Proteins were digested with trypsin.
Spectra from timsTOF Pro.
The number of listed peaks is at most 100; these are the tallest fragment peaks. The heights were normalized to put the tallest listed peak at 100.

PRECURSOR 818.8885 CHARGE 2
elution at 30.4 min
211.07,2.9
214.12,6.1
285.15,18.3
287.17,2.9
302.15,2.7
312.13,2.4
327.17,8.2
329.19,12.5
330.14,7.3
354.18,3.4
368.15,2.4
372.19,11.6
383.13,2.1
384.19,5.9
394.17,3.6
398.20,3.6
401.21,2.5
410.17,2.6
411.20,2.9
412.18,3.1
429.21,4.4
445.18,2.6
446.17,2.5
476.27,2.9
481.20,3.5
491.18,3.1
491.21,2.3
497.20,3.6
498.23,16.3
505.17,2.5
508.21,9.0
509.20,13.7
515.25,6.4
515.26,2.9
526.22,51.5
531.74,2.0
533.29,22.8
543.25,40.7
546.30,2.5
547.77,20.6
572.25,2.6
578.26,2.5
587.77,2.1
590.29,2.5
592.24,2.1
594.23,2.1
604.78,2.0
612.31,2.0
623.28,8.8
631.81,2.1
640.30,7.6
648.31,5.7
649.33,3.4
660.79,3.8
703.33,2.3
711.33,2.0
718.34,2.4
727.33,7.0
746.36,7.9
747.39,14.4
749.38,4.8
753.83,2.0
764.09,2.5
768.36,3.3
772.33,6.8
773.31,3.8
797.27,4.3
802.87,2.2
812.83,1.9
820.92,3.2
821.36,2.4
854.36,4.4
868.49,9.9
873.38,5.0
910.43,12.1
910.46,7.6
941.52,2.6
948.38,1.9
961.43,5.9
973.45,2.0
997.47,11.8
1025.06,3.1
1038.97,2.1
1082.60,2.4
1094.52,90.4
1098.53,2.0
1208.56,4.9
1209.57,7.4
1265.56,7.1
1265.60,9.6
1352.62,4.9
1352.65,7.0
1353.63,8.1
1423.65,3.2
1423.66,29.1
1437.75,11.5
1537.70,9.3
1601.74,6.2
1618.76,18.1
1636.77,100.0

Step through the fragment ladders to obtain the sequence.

The precursor at m/z 818.8885, charge 2+, has a neutral mass of 1635.762 Da.

The y ladder begins at 19.018 (water plus a proton) and is read from the C-terminus:
y? 329.19: +310.17 = a gap, left open
y? 476.27: +147.08 = F
y? 533.29: +57.02 = G
y? 648.31: +115.02 = D
y? 747.39: +99.08 = V
y? 910.43: +163.04 = Y
y? 997.47: +87.04 = S
y? 1094.52: +97.05 = P
y? 1208.56: +114.04 = N
y? 1265.60: +57.04 = G
y? 1352.62: +87.02 = S
y? 1423.66: +71.04 = A
y? 1537.70: +114.04 = N
From the last y ion up to MH+: 99.07 = V

The b series goes from the N-terminus, and its starting value is a proton (1.007):
b2 214.12: +213.11 = a gap that could be G + R, or N + V
b3 285.15: +71.03 = A
b4 372.19: +87.04 = S
b5 429.21: +57.02 = G
b6 543.25: +114.04 = N
b7 640.30: +97.05 = P
b8 727.33: +87.03 = S

Putting the steps together: VNASGNPSYVDGF<310.17>. This is not a full sequence.

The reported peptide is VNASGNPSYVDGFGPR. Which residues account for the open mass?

The gap of 310.17 is GPR, calculated 310.175.
The whole peptide comes to 1635.764 Da, against 1635.762 measured.

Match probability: 0.99
Annotation: {"214.12": "b2", "285.15": "b3", "329.19": "y3", "330.14": "int. NASG", "354.18": "b4-H2O", "372.19": "b4", "401.21": "a5", "411.20": "b5-H2O", "412.18": "b5-NH3", "429.21": "b5", "476.27": "y4", "526.22": "b6-NH3", "533.29": "y5", "543.25": "b6", "547.77": "y10(2+)", "604.78": "y11(2+)", "612.31": "a7", "623.28": "b7-NH3", "640.30": "b7", "648.31": "y6", "703.33": "y14-H2O(2+)", "727.33": "b8", "747.39": "y7", "873.38": "b9-NH3", "910.43": "y8", "997.47": "y9", "1094.52": "y10", "1208.56": "y11", "1265.60": "y12", "1352.62": "y13", "1423.66": "y14", "1537.70": "y15", "1636.77": "precursor"}